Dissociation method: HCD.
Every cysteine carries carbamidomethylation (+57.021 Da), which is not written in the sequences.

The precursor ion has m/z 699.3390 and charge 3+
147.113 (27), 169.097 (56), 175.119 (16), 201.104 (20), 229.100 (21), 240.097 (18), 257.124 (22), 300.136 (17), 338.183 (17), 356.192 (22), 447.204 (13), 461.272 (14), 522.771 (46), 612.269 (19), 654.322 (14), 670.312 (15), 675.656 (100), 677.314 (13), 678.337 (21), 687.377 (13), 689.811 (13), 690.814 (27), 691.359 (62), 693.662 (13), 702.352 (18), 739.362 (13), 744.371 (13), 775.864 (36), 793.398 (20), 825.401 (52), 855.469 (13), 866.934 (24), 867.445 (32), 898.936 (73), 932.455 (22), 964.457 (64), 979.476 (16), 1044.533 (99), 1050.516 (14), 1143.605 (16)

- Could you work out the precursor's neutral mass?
  2094.995 Da, obtained as 3 × (m/z − 1.00728).

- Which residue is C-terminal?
  K, lysine.

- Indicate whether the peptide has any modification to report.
  The answer is yes: oxidation on M6.

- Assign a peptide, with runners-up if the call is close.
  APMFVM(ox)GVNHEKYDNSLK [99%]

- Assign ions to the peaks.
  147.113 [y1], 169.097 [b2], 201.104 [PM-CO internal], 229.100 [PM internal], 300.136 [b3], 447.204 [b4], 461.272 [y4], 670.312 [b12-H2O^2], 675.656 [y17^3], 693.662 [parent-NH3^3], 702.352 [y12^2], 739.362 [y6], 775.864 [y13^2], 793.398 [y14-CH4SO^2], 825.401 [y14^2], 866.934 [y15-CH4SO^2], 898.936 [y15^2], 932.455 [y16-CH4SO^2], 964.457 [y16^2], 979.476 [y8-NH3]